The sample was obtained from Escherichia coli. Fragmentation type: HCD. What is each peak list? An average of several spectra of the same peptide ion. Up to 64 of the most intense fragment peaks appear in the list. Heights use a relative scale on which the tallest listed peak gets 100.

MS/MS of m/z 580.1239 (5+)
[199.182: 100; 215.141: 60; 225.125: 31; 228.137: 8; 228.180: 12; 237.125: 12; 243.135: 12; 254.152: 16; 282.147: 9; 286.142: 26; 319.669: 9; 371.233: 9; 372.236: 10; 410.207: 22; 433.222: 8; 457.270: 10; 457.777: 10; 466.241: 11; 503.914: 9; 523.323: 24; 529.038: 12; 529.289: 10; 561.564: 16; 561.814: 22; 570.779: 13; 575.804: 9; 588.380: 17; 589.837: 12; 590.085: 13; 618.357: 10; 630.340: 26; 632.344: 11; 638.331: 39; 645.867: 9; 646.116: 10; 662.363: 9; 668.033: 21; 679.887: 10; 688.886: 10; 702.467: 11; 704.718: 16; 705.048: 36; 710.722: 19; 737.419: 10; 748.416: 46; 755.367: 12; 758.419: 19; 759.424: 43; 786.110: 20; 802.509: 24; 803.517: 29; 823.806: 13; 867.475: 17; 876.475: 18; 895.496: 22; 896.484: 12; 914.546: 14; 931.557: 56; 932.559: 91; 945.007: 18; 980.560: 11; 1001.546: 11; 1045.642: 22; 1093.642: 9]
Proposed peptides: {"ELGQLLIQIHGQHAHQLLTKPEHQK": 0.99}
PTMs: none | Chemical formula: C129H210N40O36 | Theoretical neutral mass: 2895.5831 Da | Bond coverage: 12 of 24 | Organism: Escherichia coli
Interpreted peaks:
m/z 215.14: a2
m/z 748.42: y19(3+)
m/z 638.33: y5
m/z 225.13: b2-H2O
m/z 630.34: y16(3+)
m/z 410.21: b4-H2O
m/z 668.03: y17(3+)
m/z 710.72: y18(3+)
m/z 945.01: y16(2+)
m/z 876.48: y15(2+)
m/z 867.48: y7
m/z 823.81: y21(3+)
m/z 243.14: b2
m/z 980.56: y8
m/z 1001.55: y17(2+)
m/z 679.89: y11(2+)
m/z 319.67: y5(2+)
m/z 282.15: b3-H2O
m/z 1093.64: y9